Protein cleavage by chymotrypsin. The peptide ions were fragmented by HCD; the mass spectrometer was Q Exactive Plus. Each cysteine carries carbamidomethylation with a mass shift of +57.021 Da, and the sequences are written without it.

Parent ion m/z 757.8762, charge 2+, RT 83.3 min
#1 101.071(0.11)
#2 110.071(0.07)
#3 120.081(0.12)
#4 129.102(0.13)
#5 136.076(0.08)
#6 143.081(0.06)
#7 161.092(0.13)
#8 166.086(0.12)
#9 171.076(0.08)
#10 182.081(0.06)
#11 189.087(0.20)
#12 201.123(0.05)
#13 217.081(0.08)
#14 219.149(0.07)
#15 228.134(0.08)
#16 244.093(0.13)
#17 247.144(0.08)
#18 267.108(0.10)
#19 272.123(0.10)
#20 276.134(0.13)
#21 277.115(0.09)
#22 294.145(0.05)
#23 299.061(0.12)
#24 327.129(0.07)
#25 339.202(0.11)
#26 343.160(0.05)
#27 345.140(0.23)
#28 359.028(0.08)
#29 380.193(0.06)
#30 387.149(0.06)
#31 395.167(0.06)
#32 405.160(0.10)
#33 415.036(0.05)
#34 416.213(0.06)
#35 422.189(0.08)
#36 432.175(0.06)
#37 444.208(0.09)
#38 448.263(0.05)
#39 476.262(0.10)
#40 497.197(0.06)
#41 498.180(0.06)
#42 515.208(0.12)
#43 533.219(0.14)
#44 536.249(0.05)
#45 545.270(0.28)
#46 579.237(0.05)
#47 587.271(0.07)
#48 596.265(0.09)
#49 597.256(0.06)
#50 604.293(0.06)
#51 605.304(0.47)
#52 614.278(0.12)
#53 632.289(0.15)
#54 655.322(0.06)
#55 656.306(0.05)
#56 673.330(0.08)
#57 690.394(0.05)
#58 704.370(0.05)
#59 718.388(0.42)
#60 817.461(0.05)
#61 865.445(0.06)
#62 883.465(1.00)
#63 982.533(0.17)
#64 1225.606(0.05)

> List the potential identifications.
* TSTDQVPIQHELF (0.99)

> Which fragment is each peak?
immonium Q at 101.071, immonium H at 110.071, immonium F at 120.081, a2+ at 161.092, y1+ at 166.086, b2-H2O+ at 171.076, b2+ at 189.087, internal TD at 217.081, internal QV at 228.134, internal DQ at 244.093, internal HE at 267.108, b3-H2O+ at 272.123, internal TDQ-H2O at 327.129, internal PIQ at 339.202, internal DQV at 343.160, internal TDQ at 345.140, internal HEL at 380.193, b4-H2O+ at 387.149, internal QHE at 395.167, b4+ at 405.160, internal TDQV at 444.208, internal PIQH at 476.262, b5-H2O+ at 515.208, b5+ at 533.219, y4+ at 545.270, a6+ at 604.293, internal PIQHE at 605.304, b6-H2O+ at 614.278, b6+ at 632.289, y5-H2O+ at 655.322, y5-NH3+ at 656.306, y5+ at 673.330, internal PIQHEL at 718.388, y7+ at 883.465, y8+ at 982.533

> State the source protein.
Polymerase delta-interacting protein 2 (POLDIP2, Q9Y2S7), residues 185 to 197.

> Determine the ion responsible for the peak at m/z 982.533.
m/z 982.533 represents y8+, namely the last 8 residues (VPIQHELF), charge 1+.